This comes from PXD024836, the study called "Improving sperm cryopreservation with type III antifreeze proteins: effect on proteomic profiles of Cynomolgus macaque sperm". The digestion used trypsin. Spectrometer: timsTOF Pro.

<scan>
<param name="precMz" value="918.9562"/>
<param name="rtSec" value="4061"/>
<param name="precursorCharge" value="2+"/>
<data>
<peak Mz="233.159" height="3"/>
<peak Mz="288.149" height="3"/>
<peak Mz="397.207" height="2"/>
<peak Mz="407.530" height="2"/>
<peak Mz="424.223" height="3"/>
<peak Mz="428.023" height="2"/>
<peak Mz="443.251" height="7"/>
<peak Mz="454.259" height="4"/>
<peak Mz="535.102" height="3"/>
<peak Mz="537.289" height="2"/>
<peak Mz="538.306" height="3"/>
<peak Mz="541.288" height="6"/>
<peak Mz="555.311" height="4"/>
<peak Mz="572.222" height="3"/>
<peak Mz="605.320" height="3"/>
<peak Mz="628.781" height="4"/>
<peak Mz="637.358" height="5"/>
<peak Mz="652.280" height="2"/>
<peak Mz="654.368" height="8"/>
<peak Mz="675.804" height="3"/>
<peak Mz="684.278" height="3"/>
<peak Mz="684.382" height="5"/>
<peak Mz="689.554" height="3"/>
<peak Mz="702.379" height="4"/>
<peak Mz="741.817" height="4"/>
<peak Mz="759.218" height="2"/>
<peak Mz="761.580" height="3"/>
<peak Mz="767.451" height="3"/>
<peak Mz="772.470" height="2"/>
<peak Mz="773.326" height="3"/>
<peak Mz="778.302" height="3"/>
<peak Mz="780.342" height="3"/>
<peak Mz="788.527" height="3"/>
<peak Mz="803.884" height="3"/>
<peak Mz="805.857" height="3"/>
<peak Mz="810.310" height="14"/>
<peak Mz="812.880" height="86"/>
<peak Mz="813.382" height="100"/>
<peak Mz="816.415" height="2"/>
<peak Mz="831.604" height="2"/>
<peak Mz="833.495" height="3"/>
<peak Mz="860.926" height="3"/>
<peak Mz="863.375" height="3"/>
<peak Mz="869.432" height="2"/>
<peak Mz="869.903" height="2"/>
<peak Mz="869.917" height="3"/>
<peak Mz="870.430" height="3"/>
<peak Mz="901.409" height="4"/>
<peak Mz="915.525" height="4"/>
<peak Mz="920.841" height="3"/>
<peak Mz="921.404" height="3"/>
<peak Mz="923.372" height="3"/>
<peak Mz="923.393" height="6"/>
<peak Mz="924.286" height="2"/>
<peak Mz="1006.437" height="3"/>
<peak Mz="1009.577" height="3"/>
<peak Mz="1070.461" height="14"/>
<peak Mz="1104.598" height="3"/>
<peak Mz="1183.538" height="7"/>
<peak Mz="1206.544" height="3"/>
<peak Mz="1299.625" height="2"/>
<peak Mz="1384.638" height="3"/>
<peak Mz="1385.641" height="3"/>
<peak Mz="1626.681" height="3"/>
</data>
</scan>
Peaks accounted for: y6 = 810.310, y7 = 923.393, y8 = 1070.461, y9 = 1183.538, y14++ = 812.880, y15++ = 869.432, b5 = 454.259, b6 = 541.288, b7 = 654.368, b8 = 767.451, y14-H2O++ = 803.884, y15-NH3++ = 860.926, PGSSIL internal = 555.311, y14++ isotope = 813.382
Proposed peptide: VLPGSSILFLC(+57.02)DMQEK, 0.99
Bonds covered: 8 of 15
Precursor neutral mass: 1835.898 Da
Order not fixed by the main ion series: P3-S5, C11-K16